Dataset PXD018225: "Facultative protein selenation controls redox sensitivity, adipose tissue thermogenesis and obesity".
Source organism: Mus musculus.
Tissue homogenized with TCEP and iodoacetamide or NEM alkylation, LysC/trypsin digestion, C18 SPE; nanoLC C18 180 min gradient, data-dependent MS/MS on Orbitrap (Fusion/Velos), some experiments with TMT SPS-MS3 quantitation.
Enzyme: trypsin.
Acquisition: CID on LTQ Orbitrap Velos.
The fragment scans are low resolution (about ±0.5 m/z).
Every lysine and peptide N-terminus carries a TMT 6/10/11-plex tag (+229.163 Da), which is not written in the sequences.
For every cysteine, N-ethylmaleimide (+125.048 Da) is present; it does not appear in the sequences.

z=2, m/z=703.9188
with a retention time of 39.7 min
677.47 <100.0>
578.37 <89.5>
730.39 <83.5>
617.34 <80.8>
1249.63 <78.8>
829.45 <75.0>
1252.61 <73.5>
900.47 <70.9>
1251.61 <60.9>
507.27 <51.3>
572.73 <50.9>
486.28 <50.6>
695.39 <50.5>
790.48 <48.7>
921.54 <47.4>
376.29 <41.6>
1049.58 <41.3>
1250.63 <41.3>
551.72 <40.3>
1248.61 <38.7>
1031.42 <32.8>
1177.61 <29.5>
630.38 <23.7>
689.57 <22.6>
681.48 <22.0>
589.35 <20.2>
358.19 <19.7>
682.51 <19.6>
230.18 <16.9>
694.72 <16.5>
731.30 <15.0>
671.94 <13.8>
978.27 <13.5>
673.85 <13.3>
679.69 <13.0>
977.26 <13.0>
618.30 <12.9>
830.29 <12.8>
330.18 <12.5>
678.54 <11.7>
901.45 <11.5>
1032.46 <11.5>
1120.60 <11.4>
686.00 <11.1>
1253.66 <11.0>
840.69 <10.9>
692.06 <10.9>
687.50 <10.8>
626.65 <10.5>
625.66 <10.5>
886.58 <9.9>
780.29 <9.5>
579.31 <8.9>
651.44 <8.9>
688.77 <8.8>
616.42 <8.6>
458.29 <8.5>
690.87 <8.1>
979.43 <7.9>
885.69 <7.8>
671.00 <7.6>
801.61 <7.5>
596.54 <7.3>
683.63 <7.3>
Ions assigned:
y4 677.47
y3 578.37
b5 730.39
b4 617.34
b6 829.45
b7 900.47
y2 507.27
b3 486.28
y5 790.48
y6 921.54
y1 376.29
y7 1049.58
b8 1031.42
a4 589.35
b2 358.19
prec-H2O++ 694.72
b5 iso1 731.30
b4 iso1 618.30
b6 iso1 830.29
a2 330.18
y4 iso1 678.54
b7 iso1 901.45
b8 iso1 1032.46
y8 1120.60
y3 iso1 579.31
a3 458.29
a6 801.61
Possible sequences:
1) GAQMIVAMK (prob. 0.99)
PTMs: only the fixed ones
Calculated mass: 1405.8191 Da
Intensity explained: 55%
Taxon: Mus musculus
Measured neutral mass: 1405.823 Da